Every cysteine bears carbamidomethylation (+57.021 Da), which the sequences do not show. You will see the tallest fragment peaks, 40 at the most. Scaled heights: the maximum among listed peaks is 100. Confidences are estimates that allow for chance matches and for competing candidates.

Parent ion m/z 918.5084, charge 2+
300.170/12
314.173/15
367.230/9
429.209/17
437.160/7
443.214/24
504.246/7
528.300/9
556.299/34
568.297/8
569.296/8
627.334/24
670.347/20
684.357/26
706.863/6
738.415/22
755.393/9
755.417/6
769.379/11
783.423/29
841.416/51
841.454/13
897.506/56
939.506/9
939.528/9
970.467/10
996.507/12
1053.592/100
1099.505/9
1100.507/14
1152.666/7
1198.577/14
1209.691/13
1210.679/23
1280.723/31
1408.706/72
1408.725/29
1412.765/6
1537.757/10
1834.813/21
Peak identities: 897.506: y8, 1053.592: y10, 1152.666: y11, 1209.691: y12, 1280.723: y13, 314.173: b3, 443.214: b4, 556.299: b5, 627.334: b6, 684.357: b7, 783.423: b8, 939.506: b10, 528.300: a5
Proposed sequence: AIEEIAGVGVPELINSPK (high)
Formula: C82H138N20O27 | Precursor error: -1.0 ppm | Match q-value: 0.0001 | Protein match: Fanconi anemia group D2 protein (FANCD2, Q9BXW9) | Location: 1199-1216

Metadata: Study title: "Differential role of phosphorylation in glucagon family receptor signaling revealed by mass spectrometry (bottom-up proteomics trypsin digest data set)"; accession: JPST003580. This sample is of Homo sapiens origin. The sample: strain: FreeStyle 293-F; material: cells; treatment: vehicle (DMSO); time: 10 min. Digestion of the proteins employed trypsin.